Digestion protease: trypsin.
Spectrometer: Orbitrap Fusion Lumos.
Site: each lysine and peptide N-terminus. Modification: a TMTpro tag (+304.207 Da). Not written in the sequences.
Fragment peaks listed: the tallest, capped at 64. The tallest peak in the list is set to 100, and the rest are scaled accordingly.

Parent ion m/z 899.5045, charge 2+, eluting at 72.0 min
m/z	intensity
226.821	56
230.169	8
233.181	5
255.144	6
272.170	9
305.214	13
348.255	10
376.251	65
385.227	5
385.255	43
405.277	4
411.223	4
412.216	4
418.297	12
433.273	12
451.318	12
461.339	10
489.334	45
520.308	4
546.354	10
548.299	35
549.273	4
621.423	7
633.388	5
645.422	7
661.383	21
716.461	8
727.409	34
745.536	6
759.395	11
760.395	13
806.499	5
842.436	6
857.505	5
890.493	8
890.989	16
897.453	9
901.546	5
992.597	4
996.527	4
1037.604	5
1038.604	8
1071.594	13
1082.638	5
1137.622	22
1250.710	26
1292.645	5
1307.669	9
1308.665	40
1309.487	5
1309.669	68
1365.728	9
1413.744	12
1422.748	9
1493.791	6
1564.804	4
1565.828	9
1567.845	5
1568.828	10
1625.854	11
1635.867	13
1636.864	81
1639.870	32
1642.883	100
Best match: QDLPVVDQVDIPR [99%]
PTMs: only the fixed ones
Molecular formula: C73[13C]7H133N19[15N]2O25
Error: -0.7 ppm
Backbone bonds with an ion: 8 of 12
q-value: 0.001
Source protein: Outer membrane lipoprotein Blc (blc, Q6MH35)
Protein's organism: Bdellovibrio bacteriovorus
Peptide ends: one end was not made by the enzyme
Order not fixed by the main ion series: P4-V5, Q8-D10, P12-R13
Annotated peaks:
226.821	56	unknown
230.169	8	unknown
233.181	5	unknown
255.144	6	y2-NH3
272.170	9	y2
305.214	13	intact tag
348.255	10	unknown
376.251	65	unknown
385.227	5	unknown
385.255	43	y3
405.277	4	a1
411.223	4	internal-PVVD
412.216	4	unknown
418.297	12	unknown
433.273	12	b1
451.318	12	unknown
461.339	10	unknown
489.334	45	unknown
520.308	4	a2
546.354	10	unknown
548.299	35	b2
549.273	4	unknown
621.423	7	unknown
633.388	5	a3
645.422	7	unknown
661.383	21	b3
716.461	8	unknown
727.409	34	y6
745.536	6	unknown
759.395	11	unknown
760.395	13	unknown
806.499	5	unknown
842.436	6	y7
857.505	5	b5
890.493	8	prec-H2O^2
890.989	16	prec-NH3^2
897.453	9	unknown
901.546	5	unknown
992.597	4	unknown
996.527	4	unknown
1037.604	5	unknown
1038.604	8	unknown
1071.594	13	b7
1082.638	5	unknown
1137.622	22	y10
1250.710	26	y11
1292.645	5	unknown
1307.669	9	unknown
1308.665	40	unknown
1309.487	5	unknown
1309.669	68	unknown
1365.728	9	y12
1413.744	12	b10
1422.748	9	unknown
1493.791	6	unknown
1564.804	4	unknown
1565.828	9	unknown
1567.845	5	unknown
1568.828	10	unknown
1625.854	11	unknown
1635.867	13	unknown
1636.864	81	unknown
1639.870	32	unknown
1642.883	100	unknown